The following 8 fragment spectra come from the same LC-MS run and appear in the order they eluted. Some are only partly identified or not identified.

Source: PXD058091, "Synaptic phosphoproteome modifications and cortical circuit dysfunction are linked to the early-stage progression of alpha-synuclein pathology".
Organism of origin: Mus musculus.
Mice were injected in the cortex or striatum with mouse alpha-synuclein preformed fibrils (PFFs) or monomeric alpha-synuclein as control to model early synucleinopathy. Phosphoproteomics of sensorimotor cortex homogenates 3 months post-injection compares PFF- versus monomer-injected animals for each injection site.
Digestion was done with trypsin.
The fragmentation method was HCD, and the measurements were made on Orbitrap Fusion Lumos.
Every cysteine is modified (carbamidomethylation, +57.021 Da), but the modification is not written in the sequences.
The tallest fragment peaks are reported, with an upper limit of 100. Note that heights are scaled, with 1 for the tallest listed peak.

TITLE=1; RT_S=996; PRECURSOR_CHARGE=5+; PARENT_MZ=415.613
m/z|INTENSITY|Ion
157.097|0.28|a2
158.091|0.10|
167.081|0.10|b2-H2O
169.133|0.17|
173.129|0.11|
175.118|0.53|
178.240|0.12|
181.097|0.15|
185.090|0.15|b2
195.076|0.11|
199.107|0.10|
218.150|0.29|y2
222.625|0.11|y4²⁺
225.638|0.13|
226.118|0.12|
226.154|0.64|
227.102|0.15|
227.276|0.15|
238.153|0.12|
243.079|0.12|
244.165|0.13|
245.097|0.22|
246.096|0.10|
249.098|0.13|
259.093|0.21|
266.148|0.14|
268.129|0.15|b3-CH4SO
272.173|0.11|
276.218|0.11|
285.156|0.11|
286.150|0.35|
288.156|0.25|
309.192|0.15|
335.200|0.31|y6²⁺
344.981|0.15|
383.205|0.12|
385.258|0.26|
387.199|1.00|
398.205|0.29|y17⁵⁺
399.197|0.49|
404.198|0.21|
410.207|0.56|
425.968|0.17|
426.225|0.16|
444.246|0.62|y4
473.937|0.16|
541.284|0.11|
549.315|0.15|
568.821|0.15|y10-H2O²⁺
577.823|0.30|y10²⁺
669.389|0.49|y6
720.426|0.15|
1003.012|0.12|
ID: SPM[Oxidation]PKS[Phospho]PVEEVKPKPEAK (toss-up, 55%) / S[Phospho]PM[Oxidation]PKSPVEEVKPKPEAK (long shot, 35%)
Protein match: Neurofilament medium polypeptide (Nefm, P08553)
Protein positions: 605-622
Measured neutral mass: 2073.029 Da

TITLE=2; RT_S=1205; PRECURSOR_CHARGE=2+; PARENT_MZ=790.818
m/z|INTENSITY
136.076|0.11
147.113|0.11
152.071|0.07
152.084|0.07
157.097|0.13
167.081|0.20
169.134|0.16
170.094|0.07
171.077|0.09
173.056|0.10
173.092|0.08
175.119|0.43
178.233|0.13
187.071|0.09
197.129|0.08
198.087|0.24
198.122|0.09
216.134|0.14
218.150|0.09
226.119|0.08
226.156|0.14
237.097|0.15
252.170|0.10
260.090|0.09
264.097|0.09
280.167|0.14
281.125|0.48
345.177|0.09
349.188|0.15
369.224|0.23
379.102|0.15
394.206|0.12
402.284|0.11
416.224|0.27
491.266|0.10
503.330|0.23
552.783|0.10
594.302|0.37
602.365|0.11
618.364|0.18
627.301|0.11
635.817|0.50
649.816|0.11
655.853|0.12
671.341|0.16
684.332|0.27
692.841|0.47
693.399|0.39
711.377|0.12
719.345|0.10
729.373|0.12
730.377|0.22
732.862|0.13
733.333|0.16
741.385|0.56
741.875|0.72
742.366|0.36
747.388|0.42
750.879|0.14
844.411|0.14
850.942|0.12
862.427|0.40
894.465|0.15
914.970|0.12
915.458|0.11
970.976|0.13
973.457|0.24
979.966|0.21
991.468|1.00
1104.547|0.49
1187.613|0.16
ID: no peptide assigned
Measured neutral mass: 1579.621 Da

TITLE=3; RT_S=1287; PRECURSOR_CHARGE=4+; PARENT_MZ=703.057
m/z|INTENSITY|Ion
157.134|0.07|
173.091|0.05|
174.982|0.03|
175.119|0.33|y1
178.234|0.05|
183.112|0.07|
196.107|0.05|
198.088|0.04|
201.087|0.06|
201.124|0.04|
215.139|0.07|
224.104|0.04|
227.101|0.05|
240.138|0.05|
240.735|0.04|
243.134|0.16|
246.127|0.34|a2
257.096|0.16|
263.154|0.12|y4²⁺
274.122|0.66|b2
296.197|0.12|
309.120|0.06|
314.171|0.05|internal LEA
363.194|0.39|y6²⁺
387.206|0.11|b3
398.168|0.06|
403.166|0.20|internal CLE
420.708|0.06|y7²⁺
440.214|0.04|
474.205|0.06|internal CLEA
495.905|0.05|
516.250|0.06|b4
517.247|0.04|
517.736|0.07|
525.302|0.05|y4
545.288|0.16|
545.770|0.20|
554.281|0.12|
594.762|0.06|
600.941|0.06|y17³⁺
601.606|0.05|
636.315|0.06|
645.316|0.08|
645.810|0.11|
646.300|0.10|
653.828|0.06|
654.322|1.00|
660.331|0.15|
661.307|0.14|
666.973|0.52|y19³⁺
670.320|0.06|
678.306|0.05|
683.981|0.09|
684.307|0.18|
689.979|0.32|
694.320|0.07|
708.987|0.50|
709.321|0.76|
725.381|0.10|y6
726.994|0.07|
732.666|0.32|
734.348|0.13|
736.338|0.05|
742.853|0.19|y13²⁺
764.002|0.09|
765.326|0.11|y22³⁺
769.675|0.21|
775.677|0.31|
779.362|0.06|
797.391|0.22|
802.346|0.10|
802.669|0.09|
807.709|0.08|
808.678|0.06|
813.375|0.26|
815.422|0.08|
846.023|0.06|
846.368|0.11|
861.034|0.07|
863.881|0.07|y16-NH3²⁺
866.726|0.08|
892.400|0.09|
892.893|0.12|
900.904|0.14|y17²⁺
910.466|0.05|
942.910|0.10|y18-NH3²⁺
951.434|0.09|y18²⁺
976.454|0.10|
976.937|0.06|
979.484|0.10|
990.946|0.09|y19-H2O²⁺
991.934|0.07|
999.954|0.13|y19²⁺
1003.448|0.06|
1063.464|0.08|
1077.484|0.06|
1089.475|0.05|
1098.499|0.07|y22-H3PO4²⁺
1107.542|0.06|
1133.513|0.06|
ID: ICLEAGS[Phospho]PTGSGDQSSRGEDAEGHRR (very likely, 90%)
Protein match: APC membrane recruitment protein 2 (Amer2, Q8CCJ4)
Protein positions: 274-299
Measured neutral mass: 2808.199 Da

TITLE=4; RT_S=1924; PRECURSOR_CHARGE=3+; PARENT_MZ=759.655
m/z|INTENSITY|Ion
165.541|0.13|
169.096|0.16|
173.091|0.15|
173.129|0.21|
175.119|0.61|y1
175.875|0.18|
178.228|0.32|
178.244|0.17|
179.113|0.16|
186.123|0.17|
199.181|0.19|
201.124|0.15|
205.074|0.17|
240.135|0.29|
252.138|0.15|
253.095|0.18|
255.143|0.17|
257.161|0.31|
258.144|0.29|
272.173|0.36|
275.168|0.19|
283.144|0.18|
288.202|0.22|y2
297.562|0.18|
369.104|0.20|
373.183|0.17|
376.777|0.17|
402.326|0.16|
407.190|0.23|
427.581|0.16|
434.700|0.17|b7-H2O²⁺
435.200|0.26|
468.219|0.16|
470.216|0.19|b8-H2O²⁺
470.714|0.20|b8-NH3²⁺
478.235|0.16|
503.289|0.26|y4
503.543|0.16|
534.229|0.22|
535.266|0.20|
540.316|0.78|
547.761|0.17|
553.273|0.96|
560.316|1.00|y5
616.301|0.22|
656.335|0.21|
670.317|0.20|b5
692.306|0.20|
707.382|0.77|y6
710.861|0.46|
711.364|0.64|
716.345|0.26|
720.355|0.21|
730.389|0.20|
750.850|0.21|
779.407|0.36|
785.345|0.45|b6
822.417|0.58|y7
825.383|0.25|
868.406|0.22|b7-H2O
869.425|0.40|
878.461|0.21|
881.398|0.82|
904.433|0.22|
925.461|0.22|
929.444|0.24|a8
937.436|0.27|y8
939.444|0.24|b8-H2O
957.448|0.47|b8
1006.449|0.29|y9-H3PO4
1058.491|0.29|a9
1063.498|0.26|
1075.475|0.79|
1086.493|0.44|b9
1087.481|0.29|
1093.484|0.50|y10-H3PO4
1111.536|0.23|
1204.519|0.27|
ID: QREQQDTAESS[Phospho]DDFGSQLR (very likely, 85%) / QREQQDTAES[Phospho]SDDFGSQLR (long shot, 10%)
Protein match: Protein bassoon (Bsn, O88737)
Protein positions: 808-826
Measured neutral mass: 2275.943 Da

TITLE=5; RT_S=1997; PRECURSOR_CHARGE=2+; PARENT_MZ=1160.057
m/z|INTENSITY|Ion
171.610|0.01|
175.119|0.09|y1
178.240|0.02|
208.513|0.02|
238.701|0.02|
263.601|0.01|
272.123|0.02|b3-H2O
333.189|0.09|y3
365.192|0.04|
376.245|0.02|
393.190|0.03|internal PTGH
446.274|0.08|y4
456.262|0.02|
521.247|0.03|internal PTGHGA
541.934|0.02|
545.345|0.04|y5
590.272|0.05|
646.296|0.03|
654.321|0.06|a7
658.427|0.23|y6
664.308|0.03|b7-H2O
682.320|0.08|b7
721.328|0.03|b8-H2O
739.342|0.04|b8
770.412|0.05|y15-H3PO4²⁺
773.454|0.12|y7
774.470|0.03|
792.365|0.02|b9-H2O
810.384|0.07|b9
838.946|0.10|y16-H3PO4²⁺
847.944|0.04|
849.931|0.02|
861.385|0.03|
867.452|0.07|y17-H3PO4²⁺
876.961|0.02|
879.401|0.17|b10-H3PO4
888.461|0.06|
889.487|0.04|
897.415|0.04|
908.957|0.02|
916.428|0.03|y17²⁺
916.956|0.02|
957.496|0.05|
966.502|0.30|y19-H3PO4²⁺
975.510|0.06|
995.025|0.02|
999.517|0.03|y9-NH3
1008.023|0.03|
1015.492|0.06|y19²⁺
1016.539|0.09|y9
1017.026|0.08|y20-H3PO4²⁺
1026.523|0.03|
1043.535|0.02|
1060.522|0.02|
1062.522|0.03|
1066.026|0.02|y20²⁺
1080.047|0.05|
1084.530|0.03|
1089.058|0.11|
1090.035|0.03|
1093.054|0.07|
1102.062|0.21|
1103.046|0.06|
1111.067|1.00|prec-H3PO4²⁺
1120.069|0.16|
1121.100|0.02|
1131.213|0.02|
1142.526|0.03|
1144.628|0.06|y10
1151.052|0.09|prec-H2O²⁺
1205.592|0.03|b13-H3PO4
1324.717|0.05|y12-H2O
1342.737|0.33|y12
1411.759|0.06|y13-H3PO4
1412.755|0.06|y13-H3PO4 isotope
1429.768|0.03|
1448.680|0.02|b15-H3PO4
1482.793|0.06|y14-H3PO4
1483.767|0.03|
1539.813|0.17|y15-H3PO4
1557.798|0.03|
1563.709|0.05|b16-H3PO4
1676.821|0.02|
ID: TSTPTGHGAS[Phospho]PTKQDDLVISAR (near certain, 98%)
Protein match: Diacylglycerol lipase-alpha (Dagla, Q6WQJ1)
Protein positions: 1023-1044
Measured neutral mass: 2318.099 Da

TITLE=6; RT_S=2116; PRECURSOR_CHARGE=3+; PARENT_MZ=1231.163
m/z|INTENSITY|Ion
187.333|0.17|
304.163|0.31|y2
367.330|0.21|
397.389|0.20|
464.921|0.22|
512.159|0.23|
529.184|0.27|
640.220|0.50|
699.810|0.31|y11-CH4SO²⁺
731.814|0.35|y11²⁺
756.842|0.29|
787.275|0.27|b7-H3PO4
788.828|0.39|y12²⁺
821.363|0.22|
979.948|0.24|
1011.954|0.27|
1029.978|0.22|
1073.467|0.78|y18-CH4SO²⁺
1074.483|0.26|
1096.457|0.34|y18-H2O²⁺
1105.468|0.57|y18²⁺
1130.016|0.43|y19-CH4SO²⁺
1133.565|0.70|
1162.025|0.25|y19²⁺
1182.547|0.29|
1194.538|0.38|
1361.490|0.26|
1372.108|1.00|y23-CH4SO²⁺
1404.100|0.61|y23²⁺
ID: ESES[Phospho]DQEPEEEIGMTSEKNPQDEQERM[Oxidation]EER (long shot, 30%) / ES[Phospho]ESDQEPEEEIGMTSEKNPQDEQERM[Oxidation]EER (long shot, 25%) / something else (toss-up, 45%)
Measured neutral mass: 3690.467 Da

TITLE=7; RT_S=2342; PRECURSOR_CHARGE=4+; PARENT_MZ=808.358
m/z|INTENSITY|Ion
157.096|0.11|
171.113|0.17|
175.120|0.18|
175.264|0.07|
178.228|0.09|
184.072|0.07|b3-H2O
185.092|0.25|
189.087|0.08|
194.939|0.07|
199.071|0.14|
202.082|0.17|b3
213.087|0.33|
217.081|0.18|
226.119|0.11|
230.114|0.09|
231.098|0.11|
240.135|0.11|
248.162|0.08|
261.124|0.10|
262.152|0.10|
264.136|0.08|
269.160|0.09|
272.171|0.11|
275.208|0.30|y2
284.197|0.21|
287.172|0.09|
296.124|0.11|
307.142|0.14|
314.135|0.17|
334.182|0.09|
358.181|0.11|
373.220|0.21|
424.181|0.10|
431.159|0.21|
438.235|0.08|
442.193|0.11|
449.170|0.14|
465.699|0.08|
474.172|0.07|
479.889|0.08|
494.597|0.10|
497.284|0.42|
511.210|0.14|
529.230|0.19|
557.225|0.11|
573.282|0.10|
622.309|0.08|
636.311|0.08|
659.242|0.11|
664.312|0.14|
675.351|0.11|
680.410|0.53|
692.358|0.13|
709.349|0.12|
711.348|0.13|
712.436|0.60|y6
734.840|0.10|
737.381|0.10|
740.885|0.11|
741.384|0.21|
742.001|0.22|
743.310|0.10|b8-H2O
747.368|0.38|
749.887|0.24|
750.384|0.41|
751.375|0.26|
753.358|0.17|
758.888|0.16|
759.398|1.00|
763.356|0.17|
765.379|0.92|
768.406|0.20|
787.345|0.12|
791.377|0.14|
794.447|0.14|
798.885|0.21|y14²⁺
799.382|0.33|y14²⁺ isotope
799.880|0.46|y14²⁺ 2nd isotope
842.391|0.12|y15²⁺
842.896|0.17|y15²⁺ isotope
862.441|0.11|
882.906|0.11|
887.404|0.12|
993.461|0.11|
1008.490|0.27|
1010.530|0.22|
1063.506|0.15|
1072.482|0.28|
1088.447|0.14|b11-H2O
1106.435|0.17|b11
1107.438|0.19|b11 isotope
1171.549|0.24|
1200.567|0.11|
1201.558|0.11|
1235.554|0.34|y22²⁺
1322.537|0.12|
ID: GGSLGCQTETDPDTQSPPY[Phospho]MGATSPPKDKK (toss-up, 50%) / something else (toss-up, 50%)
Measured neutral mass: 3229.403 Da

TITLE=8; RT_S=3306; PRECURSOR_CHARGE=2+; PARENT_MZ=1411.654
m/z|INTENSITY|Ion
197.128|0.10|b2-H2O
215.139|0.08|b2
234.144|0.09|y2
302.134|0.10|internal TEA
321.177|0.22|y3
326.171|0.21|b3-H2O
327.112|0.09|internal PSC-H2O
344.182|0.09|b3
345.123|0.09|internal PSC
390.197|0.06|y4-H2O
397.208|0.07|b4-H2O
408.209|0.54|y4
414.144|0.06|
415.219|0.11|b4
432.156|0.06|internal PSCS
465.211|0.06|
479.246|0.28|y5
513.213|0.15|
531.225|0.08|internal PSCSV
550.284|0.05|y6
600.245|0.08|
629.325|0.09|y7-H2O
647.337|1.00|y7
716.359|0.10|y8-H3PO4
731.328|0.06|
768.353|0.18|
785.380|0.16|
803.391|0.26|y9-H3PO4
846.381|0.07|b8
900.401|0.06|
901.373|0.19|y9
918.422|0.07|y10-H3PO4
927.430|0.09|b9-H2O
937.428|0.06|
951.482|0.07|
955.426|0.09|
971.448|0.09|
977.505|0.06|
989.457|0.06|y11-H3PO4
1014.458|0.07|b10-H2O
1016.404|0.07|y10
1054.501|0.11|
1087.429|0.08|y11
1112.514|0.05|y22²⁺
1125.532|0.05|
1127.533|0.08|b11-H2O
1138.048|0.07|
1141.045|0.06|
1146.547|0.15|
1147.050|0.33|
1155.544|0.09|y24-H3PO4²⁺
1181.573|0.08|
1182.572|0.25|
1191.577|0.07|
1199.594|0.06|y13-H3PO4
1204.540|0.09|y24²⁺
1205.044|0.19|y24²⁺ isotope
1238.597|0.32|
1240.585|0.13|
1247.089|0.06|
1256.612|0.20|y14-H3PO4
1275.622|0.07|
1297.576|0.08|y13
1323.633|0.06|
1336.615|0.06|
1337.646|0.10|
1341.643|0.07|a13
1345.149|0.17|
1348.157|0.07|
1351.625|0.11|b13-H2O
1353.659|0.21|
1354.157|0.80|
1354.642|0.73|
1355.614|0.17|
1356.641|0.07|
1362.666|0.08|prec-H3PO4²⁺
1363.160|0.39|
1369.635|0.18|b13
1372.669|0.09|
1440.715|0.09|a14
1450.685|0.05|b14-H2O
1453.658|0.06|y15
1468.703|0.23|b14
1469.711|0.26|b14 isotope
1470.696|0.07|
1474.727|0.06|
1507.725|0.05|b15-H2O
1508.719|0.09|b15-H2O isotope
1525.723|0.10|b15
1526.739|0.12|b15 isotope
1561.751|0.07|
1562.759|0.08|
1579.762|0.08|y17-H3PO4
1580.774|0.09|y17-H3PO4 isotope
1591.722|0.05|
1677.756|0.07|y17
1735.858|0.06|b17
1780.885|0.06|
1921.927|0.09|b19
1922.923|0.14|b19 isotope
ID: LTEAPSCSVSISHVGPIADSS[Phospho]PAASSSK (very likely, 95%)
Protein match: PHD finger protein 24 (Phf24, Q80TL4)
Protein positions: 328-355
Measured neutral mass: 2821.293 Da